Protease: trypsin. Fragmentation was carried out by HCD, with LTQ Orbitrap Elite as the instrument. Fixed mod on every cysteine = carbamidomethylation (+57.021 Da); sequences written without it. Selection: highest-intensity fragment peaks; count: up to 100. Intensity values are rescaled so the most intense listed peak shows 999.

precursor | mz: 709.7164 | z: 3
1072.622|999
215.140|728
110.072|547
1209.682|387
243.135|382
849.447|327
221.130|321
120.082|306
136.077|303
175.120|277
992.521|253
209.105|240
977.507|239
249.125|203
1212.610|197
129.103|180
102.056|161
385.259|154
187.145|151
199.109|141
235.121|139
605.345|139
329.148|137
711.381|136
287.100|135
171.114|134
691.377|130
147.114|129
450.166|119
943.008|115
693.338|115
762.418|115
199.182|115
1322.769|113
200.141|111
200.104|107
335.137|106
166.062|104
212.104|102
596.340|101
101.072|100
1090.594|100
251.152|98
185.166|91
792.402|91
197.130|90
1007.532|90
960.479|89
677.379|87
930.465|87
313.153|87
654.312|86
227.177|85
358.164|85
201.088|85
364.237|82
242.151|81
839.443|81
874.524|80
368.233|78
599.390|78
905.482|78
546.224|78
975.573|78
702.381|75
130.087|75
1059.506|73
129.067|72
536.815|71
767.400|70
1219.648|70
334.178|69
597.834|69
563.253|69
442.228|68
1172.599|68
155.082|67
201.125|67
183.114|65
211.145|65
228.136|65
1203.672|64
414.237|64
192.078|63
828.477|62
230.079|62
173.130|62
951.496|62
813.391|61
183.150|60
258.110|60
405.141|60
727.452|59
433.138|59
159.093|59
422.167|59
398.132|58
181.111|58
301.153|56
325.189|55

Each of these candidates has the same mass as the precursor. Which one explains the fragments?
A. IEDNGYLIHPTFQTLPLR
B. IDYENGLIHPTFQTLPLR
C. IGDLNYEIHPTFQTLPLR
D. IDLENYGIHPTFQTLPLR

Option A. For the b and y ions, the match counts are 16 for A, 12 for B, 13 for C and 12 for D.

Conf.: almost certain
Fragment matches: 1072.622 y9+ | 215.140 a2+ | 110.072 imm(H) | 1209.682 y10+ | 243.135 b2+ | 120.082 imm(F) | 136.077 imm(Y) | 175.120 y1+ | 102.056 imm(E) | 385.259 y3+ | 605.345 y10++ | 287.100 DNG internal | 450.166 DNGY internal | 943.008 y16++ | 1322.769 y11+ | 335.137 NGY internal | 596.340 y10-H2O++ | 101.072 imm(Q) | 1007.532 y17++ | 358.164 b3+ | 364.237 LIH internal | 874.524 y7+ | 368.233 y3-NH3+ | 599.390 y5+ | 975.573 y8+ | 536.815 y9++ | 334.178 GYL internal | 828.477 y14++ | 727.452 y6+
Probably mixed in: AGAELQSATSAAVSR, 2+, precursor 709.87. Ions: 129.067 b2+ | 200.104 b3+ | 329.148 b4+ | 691.377 y7+ | 762.418 y8+ | 849.447 y9+ | 977.507 y10+ | 1090.594 y11+